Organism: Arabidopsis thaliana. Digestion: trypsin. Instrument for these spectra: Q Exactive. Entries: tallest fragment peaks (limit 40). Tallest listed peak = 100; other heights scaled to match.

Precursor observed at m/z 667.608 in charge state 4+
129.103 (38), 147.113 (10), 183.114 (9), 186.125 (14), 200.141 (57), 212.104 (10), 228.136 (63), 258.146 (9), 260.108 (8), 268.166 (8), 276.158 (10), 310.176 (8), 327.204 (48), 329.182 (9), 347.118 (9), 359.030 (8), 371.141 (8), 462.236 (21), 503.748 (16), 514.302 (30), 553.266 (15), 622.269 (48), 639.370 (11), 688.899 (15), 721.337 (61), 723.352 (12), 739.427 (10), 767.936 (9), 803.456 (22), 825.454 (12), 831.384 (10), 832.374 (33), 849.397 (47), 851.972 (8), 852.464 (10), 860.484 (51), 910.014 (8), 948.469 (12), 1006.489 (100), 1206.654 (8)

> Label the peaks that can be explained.
y1 +K at 147.113; y2 +E at 276.158; y3 +W at 462.236; y4 +C[Carbamidomethyl] at 622.269; y5 +V at 721.337; y6 +Q at 849.397; y7 +V at 948.469; b2 +KA at 200.141; b3 +E at 329.182; b5 +GK at 514.302; b8 +PVD at 825.454; b12^2 at 639.370; b13^2 +V at 688.899; b14^2 +T at 739.427; b15^2 +G at 767.936; b16^2 +A at 803.456; b17^2 +N at 860.484; b18^2 +V at 910.014; y1-H2O at 129.103; y2-H2O at 258.146; y6-H2O at 831.384; y6-NH3 at 832.374; b2-NH3 at 183.114; b17-NH3^2 at 851.972; int GK at 186.125; int PN at 212.104; int NI at 228.136; int VC[Carbamidomethyl] at 260.108; int NIV at 327.204; int C[Carbamidomethyl]W at 347.118

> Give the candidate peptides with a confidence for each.
KAEGKPVDKPNIVTGANVQVC[Carbamidomethyl]WEK
Chance of being right: 99%

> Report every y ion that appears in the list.
y1, y2, y3, y4, y5, y6 and y7.